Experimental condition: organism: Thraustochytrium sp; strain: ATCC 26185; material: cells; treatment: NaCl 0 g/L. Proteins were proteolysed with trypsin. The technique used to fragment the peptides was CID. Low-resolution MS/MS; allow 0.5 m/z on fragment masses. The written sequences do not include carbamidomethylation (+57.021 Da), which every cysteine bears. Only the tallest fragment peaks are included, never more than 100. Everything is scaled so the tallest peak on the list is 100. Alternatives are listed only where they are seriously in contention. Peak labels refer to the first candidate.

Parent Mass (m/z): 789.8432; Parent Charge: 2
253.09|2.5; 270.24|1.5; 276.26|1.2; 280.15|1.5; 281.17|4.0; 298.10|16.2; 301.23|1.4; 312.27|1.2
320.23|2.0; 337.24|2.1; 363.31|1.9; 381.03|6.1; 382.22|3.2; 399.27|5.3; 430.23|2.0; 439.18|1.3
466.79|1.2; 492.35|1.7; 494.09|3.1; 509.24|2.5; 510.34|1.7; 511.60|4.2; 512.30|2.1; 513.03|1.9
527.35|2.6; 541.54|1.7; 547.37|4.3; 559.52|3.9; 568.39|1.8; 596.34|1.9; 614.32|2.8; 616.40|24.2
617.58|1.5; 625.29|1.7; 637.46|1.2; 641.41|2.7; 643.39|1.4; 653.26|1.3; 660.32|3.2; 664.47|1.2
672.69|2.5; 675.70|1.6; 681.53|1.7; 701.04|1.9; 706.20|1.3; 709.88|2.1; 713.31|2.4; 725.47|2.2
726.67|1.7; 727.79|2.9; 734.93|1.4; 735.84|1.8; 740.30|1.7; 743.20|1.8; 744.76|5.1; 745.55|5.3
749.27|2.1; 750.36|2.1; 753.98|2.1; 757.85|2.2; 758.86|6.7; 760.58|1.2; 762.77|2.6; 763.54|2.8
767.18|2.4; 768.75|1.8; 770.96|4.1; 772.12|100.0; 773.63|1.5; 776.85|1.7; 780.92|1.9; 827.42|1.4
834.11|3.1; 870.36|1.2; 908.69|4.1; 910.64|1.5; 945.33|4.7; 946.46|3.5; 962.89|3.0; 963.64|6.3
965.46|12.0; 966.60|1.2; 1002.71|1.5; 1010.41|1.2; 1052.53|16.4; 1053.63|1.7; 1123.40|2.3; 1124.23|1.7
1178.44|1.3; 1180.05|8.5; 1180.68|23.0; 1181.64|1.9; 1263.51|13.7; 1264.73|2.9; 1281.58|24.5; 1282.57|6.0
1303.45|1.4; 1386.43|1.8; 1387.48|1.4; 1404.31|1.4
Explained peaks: 559.52: y4 | 616.40: y5 | 745.55: y6 | 908.69: y7 | 965.46: y8 | 1052.53: y9 | 1180.68: y11 | 1281.58: y12 | 641.41: y12 2+ | 709.88: y13 2+ | 298.10: b2 | 399.27: b3 | 527.35: b5 | 614.32: b6 | 963.64: b9 | 1263.51: y12-H2O | 509.24: b5-H2O | 945.33: b9-H2O | 617.58: y5 13C | 946.46: b9-H2O 13C | 966.60: y8 13C | 1053.63: y9 13C | 1181.64: y11 13C | 1282.57: y12 13C
Call: CHTGASGYEGPWTR
Estimated confidence: 99%
Modified residues: only the fixed ones | Elemental formula: C67H95N21O22S | Share of listed intensity explained: 41% | Bonds covered: 9 of 13 | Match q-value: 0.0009 | Observed mass: 1577.672 Da | Order not fixed by the main ion series: G4-A5, P11-R14